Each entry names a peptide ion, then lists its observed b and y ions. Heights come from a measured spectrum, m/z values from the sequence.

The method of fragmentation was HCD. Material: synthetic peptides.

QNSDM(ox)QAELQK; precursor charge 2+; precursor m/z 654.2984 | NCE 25
[147.113, 922] [y1]
[243.109, 500] [b2]
[275.171, 700] [y2]
[330.141, 86] [b3]
[388.255, 999] [y3]
[432.218, 169] [y7 2+]
[445.168, 54] [b4]
[489.732, 113] [y8 2+]
[517.298, 834] [y4]
[533.248, 359] [y9 2+]
[588.335, 957] [y5]
[590.269, 151] [y10 2+]
[592.203, 227] [b5]
[716.394, 603] [y6]
[720.262, 45] [b6]
[791.299, 74] [b7]
[863.429, 484] [y7]
[920.341, 148] [b8]
[978.456, 351] [y8]
[1033.426, 67] [b9]
[1065.488, 846] [y9]
[1161.484, 69] [b10]
[1179.531, 163] [y10]

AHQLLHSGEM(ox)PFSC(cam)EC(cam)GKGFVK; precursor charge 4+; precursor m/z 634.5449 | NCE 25
[147.113, 214] [y1]
[209.103, 999] [b2]
[246.181, 59] [y2]
[337.162, 175] [b3]
[350.698, 294] [b6 2+]
[374.178, 70] [b10 3+]
[394.214, 135] [b7 2+]
[398.213, 124] [y7 2+]
[422.725, 35] [b8 2+]
[450.246, 103] [b4]
[455.552, 36] [b12 3+]
[462.734, 29] [y8 2+]
[472.553, 60] [y12 3+]
[484.563, 47] [b13 3+]
[487.246, 232] [b9 2+]
[521.565, 55] [y13 3+]
[542.749, 88] [y9 2+]
[560.764, 708] [b10 2+]
[563.330, 149] [b5]
[586.265, 141] [y10 2+]
[609.290, 50] [b11 2+]
[612.597, 80] [y16 3+]
[658.283, 163] [y17 3+]
[659.800, 43] [y11 2+]
[682.824, 103] [b12 2+]
[695.969, 91] [b18 3+]
[695.978, 91] [y18 3+]
[700.389, 94] [b6]
[708.326, 599] [y12 2+]
[714.977, 39] [b19 3+]
[726.340, 57] [b13 2+]
[733.673, 184] [y19 3+]
[763.999, 55] [b20 3+]
[776.359, 727] [y20 3+]
[781.844, 139] [y13 2+]
[795.418, 110] [y7]
[797.022, 43] [b21 3+]
[822.045, 30] [y21 3+]
[846.365, 44] [y14 2+]
[870.877, 38] [b15 2+]
[874.876, 111] [y15 2+]
[918.392, 214] [y16 2+]
[924.461, 71] [y8]
[973.485, 29] [b9]
[986.921, 26] [y17 2+]
[1043.451, 25] [b18 2+]
[1043.463, 25] [y18 2+]
[1084.491, 51] [y9]
[1120.520, 43] [b10]
[1171.523, 112] [y10]

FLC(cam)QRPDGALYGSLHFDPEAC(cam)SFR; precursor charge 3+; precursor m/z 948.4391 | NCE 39
[175.119, 126] [y1]
[261.160, 31] [b2]
[322.187, 27] [y2]
[409.219, 38] [y3]
[421.190, 30] [b3]
[523.248, 27] [b9 2+]
[569.250, 31] [y4]
[579.790, 15] [b10 2+]
[633.272, 17] [y10 2+]
[640.287, 172] [y5]
[661.322, 12] [b11 2+]
[705.350, 57] [b5]
[769.330, 23] [y6]
[858.420, 11] [b15 2+]
[866.383, 999] [y7]
[917.430, 222] [b7]
[974.451, 16] [b8]
[981.409, 106] [y8]
[1045.488, 90] [b9]
[1128.478, 129] [y9]
[1158.572, 76] [b10]
[1265.537, 40] [y10]
[1321.636, 17] [b11]
[1378.657, 19] [b12]
[1465.653, 44] [y12]
[1465.689, 44] [b13]
[1578.773, 35] [b14]
[1685.738, 10] [y14]

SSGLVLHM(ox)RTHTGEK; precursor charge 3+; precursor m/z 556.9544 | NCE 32
[147.113, 805] [y1]
[175.071, 312] [b2]
[232.093, 219] [b3]
[345.177, 196] [b4]
[414.720, 49] [y7 2+]
[434.225, 111] [y4]
[444.245, 43] [b5]
[488.237, 107] [y8 2+]
[499.266, 223] [b9 2+]
[613.309, 665] [y10 2+]
[662.843, 834] [y11 2+]
[719.385, 177] [y12 2+]
[747.896, 999] [y13 2+]
[791.412, 221] [y14 2+]
[828.432, 96] [y7]
[975.468, 54] [y8]
[1112.527, 41] [y9]

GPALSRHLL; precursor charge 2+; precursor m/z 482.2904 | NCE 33
[132.102, 30] [y1]
[155.081, 796] [b2]
[226.119, 685] [b3]
[245.186, 142] [y2]
[313.193, 12] [y5 2+]
[339.203, 43] [b4]
[360.201, 448] [b7 2+]
[369.735, 65] [y6 2+]
[382.245, 94] [y3]
[405.253, 44] [y7 2+]
[416.743, 322] [b8 2+]
[453.780, 320] [y8 2+]
[538.346, 115] [y4]
[582.336, 226] [b6]
[625.378, 976] [y5]
[719.395, 484] [b7]
[738.462, 749] [y6]
[809.499, 999] [y7]
[832.479, 24] [b8]
[906.552, 10] [y8]

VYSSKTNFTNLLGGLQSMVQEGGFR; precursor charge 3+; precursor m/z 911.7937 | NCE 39
[175.119, 631] [y1]
[263.139, 433] [b2]
[322.187, 116] [y2]
[379.209, 138] [y3]
[436.230, 809] [y4]
[565.273, 395] [y5]
[571.777, 78] [b10 2+]
[628.320, 114] [b11 2+]
[666.346, 108] [b6]
[693.331, 493] [y6]
[780.389, 83] [b7]
[792.400, 531] [y7]
[923.440, 342] [y8]
[927.457, 117] [b8]
[977.496, 63] [y18 2+]
[1010.472, 999] [y9]
[1138.531, 467] [y10]
[1142.548, 163] [b10]
[1251.615, 88] [y11]
[1255.632, 77] [b11]
[1308.636, 192] [y12]
[1365.658, 669] [y13]
[1478.742, 141] [y14]

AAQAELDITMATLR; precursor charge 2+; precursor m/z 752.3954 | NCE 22
[143.081, 75] [b2]
[175.119, 93] [y1]
[271.140, 487] [b3]
[288.203, 100] [y2]
[342.177, 381] [b4]
[389.251, 211] [y3]
[460.288, 267] [y4]
[471.220, 482] [b5]
[584.304, 422] [b6]
[591.328, 240] [y5]
[681.358, 427] [y12 2+]
[692.376, 741] [y6]
[699.331, 268] [b7]
[716.877, 66] [y13 2+]
[805.460, 312] [y7]
[812.415, 266] [b8]
[913.463, 108] [b9]
[920.487, 999] [y8]
[1033.571, 856] [y9]
[1115.540, 71] [b11]
[1162.614, 596] [y10]
[1233.651, 592] [y11]

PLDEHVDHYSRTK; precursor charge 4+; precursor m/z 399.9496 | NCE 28
[147.113, 171] [y1]
[211.144, 127] [b2]
[296.640, 150] [b5 2+]
[315.147, 162] [b8 3+]
[326.171, 344] [b3]
[327.682, 384] [y5 2+]
[381.528, 94] [y9 3+]
[396.212, 461] [y6 2+]
[403.688, 115] [b7 2+]
[404.262, 86] [y3]
[424.542, 156] [y10 3+]
[453.725, 310] [y7 2+]
[455.214, 72] [b4]
[462.885, 476] [y11 3+]
[472.217, 342] [b8 2+]
[491.294, 554] [y4]
[500.579, 999] [y12 3+]
[503.259, 470] [y8 2+]
[571.789, 250] [y9 2+]
[592.273, 130] [b5]
[636.310, 262] [y10 2+]
[654.357, 364] [y5]
[693.823, 559] [y11 2+]

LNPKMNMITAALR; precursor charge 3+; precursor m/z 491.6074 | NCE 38
[175.119, 495] [y1]
[228.134, 230] [b2]
[288.203, 51] [y2]
[325.187, 21] [b3]
[359.240, 345] [y3]
[430.277, 289] [y4]
[445.250, 7] [y8 2+]
[453.282, 14] [b4]
[531.325, 999] [y5]
[557.791, 10] [b10 2+]
[574.818, 47] [y10 2+]
[623.344, 42] [y11 2+]
[644.409, 192] [y6]
[698.365, 76] [b6]
[775.449, 69] [y7]
[829.406, 40] [b7]
[889.492, 140] [y8]
[1020.533, 246] [y9]
[1148.628, 24] [y10]

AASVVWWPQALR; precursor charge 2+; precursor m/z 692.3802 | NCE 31
[143.081, 81] [b2]
[175.119, 74] [y1]
[230.114, 164] [b3]
[288.203, 27] [y2]
[329.182, 201] [b4]
[359.240, 25] [y3]
[385.719, 15] [y6 2+]
[428.250, 84] [b5]
[478.759, 7] [y7 2+]
[487.299, 20] [y4]
[528.293, 4] [y8 2+]
[584.352, 811] [y5]
[614.330, 54] [b6]
[770.431, 626] [y6]
[800.409, 18] [b7]
[956.510, 999] [y7]
[1055.578, 461] [y8]
[1154.647, 41] [y9]
[1241.679, 32] [y10]

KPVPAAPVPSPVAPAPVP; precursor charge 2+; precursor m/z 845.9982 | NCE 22
[116.071, 29] [y1]
[226.155, 9] [b2]
[312.192, 293] [y3]
[325.223, 28] [b3]
[383.229, 14] [y4]
[480.282, 397] [y5]
[493.313, 13] [b5]
[551.319, 102] [y6]
[564.350, 33] [b6]
[570.842, 15] [b12 2+]
[606.361, 61] [b13 2+]
[654.887, 51] [b14 2+]
[661.403, 3] [b7]
[690.406, 232] [b15 2+]
[738.932, 146] [b16 2+]
[747.440, 17] [y8]
[760.472, 69] [b8]
[788.466, 999] [b17 2+]
[857.524, 4] [b9]
[931.525, 37] [y10]
[944.556, 42] [b10]
[1127.646, 17] [y12]
[1140.678, 112] [b12]
[1211.715, 459] [b13]
[1308.767, 7] [b14]
[1366.773, 6] [y15]
[1379.805, 221] [b15]
[1575.926, 5] [b17]

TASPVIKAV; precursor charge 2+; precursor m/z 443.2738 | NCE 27
[118.086, 60] [y1]
[173.092, 940] [b2]
[189.123, 60] [y2]
[260.124, 346] [b3]
[265.189, 29] [y5 2+]
[313.715, 999] [y6 2+]
[317.218, 272] [y3]
[357.231, 787] [y7 2+]
[384.734, 14] [b8 2+]
[430.302, 261] [y4]
[456.245, 31] [b5]
[529.371, 235] [y5]
[569.329, 24] [b6]
[626.424, 916] [y6]
[713.456, 638] [y7]
[768.461, 51] [b8]
[784.493, 67] [y8]

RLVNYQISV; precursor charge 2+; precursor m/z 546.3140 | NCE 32
[118.086, 133] [y1]
[205.118, 593] [y2]
[242.156, 19] [b4 2+]
[270.192, 43] [b2]
[318.202, 36] [y3]
[323.687, 126] [b5 2+]
[369.261, 135] [b3]
[387.716, 56] [b6 2+]
[444.259, 20] [b7 2+]
[446.261, 4] [y4]
[483.304, 617] [b4]
[487.775, 34] [b8 2+]
[646.367, 328] [b5]
[774.426, 999] [b6]
[887.510, 318] [b7]
[974.542, 59] [b8]